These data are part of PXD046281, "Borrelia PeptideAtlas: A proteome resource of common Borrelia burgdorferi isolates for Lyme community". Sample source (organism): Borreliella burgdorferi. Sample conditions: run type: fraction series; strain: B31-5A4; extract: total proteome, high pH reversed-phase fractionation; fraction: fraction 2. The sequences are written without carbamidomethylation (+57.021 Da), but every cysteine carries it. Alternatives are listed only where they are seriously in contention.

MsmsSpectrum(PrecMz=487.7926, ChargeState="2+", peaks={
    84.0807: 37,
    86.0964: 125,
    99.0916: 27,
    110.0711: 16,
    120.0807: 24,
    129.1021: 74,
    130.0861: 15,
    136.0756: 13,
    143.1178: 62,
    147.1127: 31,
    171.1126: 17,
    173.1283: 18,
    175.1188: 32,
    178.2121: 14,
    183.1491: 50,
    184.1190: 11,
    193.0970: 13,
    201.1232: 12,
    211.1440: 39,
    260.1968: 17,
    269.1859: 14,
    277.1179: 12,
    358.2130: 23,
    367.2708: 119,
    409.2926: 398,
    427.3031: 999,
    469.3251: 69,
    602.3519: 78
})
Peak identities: none
Ranked matches: no reliable match
Precursor neutral mass: 973.571 Da